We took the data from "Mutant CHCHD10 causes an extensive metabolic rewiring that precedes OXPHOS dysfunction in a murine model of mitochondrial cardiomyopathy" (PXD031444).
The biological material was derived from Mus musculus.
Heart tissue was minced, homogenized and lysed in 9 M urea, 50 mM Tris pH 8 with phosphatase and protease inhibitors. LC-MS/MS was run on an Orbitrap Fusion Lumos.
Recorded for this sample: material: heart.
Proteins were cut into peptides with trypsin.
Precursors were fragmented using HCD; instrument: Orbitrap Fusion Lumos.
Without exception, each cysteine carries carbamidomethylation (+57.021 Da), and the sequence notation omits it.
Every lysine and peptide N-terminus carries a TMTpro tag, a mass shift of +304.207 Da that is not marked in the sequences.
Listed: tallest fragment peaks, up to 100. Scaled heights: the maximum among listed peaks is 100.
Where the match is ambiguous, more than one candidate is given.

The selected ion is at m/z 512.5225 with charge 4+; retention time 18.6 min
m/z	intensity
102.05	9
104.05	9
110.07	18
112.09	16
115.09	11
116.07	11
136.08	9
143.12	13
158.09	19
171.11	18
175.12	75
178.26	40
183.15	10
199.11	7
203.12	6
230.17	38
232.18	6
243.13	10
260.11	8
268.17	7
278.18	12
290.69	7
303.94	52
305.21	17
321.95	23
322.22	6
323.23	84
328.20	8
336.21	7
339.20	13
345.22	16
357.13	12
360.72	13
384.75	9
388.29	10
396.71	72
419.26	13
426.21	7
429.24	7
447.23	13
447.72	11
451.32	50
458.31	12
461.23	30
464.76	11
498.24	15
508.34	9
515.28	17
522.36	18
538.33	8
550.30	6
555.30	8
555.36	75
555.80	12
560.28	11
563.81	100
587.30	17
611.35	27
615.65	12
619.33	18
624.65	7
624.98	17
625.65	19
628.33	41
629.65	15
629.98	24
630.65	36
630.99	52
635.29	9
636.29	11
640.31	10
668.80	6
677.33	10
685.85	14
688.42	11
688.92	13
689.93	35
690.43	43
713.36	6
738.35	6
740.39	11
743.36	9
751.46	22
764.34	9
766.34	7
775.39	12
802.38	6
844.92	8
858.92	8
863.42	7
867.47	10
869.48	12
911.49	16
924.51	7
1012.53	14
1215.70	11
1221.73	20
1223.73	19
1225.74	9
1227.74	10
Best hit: TRDDEPTCGRPLGIR
ID confidence: near certain, 99%
PTMs: only the fixed ones | Molecular formula: C78[13C]7H144N26[15N]2O28S | Calculated monoisotopic mass: 2046.0601 Da | Mass error: +0.4 ppm | From protein: Adipocyte plasma membrane-associated protein (Apmap, Q9D7N9) | Species: Mus musculus | Observed mass: 2046.061 Da
Interpreted peaks: E immonium (102.05) | R-NH3 immonium (112.09) | y1-NH3 (158.09) | y1 (175.12) | int PLG (268.17) | y5²⁺ (278.18) | intact tag (305.21) | y3-NH3 (328.20) | b3²⁺ (339.20) | y3 (345.22) | y7²⁺ (384.75) | b4²⁺ (396.71) | y4 (458.31) | b5²⁺ (461.23) | y8²⁺ (464.76) | b10³⁺ (498.24) | y9²⁺ (515.28) | y5-NH3 (538.33) | y10-NH3²⁺ (555.30) | y5 (555.36) | y10-NH3²⁺ 13C (555.80) | b7²⁺ (560.28) | y10²⁺ (563.81) | b13³⁺ (587.30) | y11-H2O²⁺ (619.33) | y11²⁺ (628.33) | y12²⁺ (685.85) | b10-NH3²⁺ (738.35) | y13²⁺ (743.36) | y7-NH3 (751.46) | b4-NH3 (775.39) | y8-NH3 (911.49) | y9-NH3 (1012.53)